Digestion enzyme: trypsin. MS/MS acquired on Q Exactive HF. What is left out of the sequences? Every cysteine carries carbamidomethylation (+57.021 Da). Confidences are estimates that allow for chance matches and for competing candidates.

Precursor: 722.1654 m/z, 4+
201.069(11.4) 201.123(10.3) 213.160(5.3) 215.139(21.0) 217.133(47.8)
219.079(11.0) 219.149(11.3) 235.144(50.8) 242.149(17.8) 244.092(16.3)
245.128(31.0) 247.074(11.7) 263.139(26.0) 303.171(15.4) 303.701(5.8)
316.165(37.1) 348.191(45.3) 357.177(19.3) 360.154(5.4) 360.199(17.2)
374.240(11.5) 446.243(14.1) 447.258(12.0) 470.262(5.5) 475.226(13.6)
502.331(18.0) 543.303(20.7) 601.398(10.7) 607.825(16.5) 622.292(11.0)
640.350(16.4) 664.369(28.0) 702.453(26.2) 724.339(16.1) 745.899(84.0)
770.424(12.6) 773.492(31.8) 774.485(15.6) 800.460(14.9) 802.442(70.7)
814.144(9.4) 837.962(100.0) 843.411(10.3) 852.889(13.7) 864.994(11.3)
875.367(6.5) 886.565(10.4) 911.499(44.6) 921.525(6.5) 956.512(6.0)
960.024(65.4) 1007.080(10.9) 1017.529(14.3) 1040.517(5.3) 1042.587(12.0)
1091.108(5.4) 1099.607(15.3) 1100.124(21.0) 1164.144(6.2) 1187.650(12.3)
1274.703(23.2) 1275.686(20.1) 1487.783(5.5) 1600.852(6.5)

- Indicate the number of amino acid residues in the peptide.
  Its length is 27 residues.

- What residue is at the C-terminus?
  K = lysine.

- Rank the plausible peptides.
  ALYVLQDAGLIKLNVSGDELATVKNIK [0.99]

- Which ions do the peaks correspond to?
  m/z 348.19: b_3
m/z 773.49: y_7
m/z 702.45: y_6
m/z 1274.70: y_12
m/z 502.33: y_4
m/z 1099.61: y_21++
m/z 1187.65: y_11
m/z 447.26: b_4
m/z 374.24: y_3
m/z 864.99: y_16++
m/z 601.40: y_5
m/z 886.57: y_8
m/z 921.53: y_17++
m/z 1600.85: y_15
m/z 1487.78: y_14
m/z 1091.11: y_21-NH3++